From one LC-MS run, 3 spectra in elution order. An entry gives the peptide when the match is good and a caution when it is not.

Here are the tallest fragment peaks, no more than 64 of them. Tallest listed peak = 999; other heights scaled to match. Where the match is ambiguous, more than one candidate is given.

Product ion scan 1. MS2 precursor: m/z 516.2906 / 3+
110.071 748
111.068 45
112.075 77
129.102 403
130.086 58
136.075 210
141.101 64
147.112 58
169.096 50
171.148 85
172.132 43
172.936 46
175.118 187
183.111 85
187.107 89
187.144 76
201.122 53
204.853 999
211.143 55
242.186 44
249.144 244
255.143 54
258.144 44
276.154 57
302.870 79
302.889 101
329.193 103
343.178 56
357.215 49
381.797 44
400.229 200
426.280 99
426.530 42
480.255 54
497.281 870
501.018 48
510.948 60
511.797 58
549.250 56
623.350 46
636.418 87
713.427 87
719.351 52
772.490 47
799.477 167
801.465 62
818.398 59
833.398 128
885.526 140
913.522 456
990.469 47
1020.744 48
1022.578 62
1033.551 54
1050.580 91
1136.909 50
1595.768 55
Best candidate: K(+27.99)LRPLYNHPAGPR
Conf.: 0.50
Measured neutral mass: 1545.850 Da
Ions assigned: H immonium at 110.071; a(1) at 129.102; Y immonium at 136.075; int PA-CO at 141.101; int PA at 169.096; y(1) at 175.118; int PL at 211.143; a(2) at 242.186; y(5)^2 at 249.144; y(2)-NH3 at 255.143; y(3) at 329.193; y(4) at 400.229; b(3) at 426.280; y(5)-NH3 at 480.255; y(5) at 497.281; b(5) at 636.418; b(6) at 799.477; a(7) at 885.526; b(7) at 913.522; b(8)-NH3 at 1033.551; b(8) at 1050.580

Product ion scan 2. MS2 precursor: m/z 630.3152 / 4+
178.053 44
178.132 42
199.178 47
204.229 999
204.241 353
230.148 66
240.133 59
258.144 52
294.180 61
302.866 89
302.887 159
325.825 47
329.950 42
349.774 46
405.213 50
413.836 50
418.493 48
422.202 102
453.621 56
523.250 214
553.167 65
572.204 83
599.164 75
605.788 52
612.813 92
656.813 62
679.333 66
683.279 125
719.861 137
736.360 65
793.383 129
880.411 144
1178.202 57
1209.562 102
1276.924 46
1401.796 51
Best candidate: KTPVKEPNSENVDISSGGGVTGW(+31.99)K
Conf.: 0.40
Measured neutral mass: 2517.232 Da
Ions assigned: b(2) at 230.148; int GVT-H2O at 240.133; int GVT at 258.144; y(3) at 422.202; y(4) at 523.250; b(11)^2 at 612.813; y(6) at 679.333; b(13)^2 at 719.861; y(7) at 736.360; y(8) at 793.383; y(9) at 880.411

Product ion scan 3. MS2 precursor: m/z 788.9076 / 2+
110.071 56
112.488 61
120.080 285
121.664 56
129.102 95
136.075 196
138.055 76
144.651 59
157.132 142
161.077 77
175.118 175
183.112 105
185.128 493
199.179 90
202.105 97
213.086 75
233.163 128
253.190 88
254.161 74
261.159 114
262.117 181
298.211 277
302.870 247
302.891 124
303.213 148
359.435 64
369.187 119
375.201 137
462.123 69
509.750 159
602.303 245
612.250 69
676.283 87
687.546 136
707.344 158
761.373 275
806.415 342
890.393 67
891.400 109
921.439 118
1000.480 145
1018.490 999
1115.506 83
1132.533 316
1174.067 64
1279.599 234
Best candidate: LALFNPDVSW(+15.99)DRK
Conf.: 0.70
Measured neutral mass: 1575.801 Da
Ions assigned: F immonium at 120.080; y(1)-H2O at 129.102; a(2) at 157.132; b(2) at 185.128; int PD at 213.086; int LF-CO at 233.163; int LF at 261.159; int FN at 262.117; b(3) at 298.211; y(2) at 303.213; int LFN at 375.201; y(8)^2 at 509.750; y(4)-H2O at 602.303; y(5) at 707.344; y(6) at 806.415; y(7) at 921.439; y(8)-H2O at 1000.480; y(8) at 1018.490; y(9)-NH3 at 1115.506; y(9) at 1132.533; y(10) at 1279.599

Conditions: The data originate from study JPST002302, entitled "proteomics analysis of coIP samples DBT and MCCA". Sample organism: Mus musculus. Experimental condition: genotype: wild type; treatment: anti-DBT antibody pull-down. Peptides were generated by digestion with trypsin. The spectra come from Q Exactive, and fragmentation was by HCD.